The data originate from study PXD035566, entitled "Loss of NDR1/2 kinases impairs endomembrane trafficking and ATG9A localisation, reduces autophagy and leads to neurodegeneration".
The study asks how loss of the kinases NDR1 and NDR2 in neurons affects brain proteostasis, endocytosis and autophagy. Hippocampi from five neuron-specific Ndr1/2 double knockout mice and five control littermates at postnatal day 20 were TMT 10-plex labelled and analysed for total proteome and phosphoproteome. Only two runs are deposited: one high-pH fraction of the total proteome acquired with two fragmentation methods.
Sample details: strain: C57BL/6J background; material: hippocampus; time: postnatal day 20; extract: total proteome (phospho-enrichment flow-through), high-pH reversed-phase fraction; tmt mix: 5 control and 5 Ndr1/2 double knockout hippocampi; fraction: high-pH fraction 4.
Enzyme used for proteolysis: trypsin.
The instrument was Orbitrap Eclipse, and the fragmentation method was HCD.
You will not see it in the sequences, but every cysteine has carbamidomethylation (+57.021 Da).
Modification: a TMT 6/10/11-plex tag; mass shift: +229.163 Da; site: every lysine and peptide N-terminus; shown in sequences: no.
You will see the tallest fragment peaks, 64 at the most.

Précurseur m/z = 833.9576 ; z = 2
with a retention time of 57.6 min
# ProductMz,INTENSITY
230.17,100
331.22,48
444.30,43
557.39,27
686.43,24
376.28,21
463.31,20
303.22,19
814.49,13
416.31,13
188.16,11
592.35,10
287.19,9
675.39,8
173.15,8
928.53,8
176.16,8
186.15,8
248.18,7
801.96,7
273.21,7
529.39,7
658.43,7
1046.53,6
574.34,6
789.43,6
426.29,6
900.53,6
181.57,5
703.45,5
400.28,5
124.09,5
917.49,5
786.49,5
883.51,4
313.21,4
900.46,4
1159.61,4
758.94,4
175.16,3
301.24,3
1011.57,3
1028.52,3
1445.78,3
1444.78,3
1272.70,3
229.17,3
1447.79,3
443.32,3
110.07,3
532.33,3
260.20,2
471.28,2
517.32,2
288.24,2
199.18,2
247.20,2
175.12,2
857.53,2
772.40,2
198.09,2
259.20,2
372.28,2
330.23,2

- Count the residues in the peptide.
  10 amino acid residues.

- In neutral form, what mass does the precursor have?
  The expression (m/z − 1.00728) × 2 evaluates to 1665.901 Da.

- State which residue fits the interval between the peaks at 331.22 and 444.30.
  The distance between the peaks is 113.08, which fits the residue mass of leucine or isoleucine (L/I), 113.08.

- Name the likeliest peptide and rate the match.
  TLLEQNM[+15.9949]ESK, probability 99%

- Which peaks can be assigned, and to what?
  whole tag 230.17; a1 303.22; b1 331.22; y1 376.28; a2 416.31; b2-H2O 426.29; b2 444.30; y2 463.31; a3 529.39; b3 557.39; y3-H2O 574.34; y3 592.35; a4 658.43; y4-CH4SO 675.39; b4 686.43; a5 786.49; y5-CH4SO 789.43; p-CH4SO 2+ 801.96; b5 814.49; a6 900.53; y6-CH4SO 917.49; b6 928.53; b7-CH4SO 1011.57; y7-CH4SO 1046.53; y8-CH4SO 1159.61; y9-CH4SO 1272.70

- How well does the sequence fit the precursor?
  The error is -0.4 ppm, given a calculated m/z of 833.9579.

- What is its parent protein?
  Girdin (Ccdc88a, Q5SNZ0), residues 1340 to 1349 (shared; other genes: 1).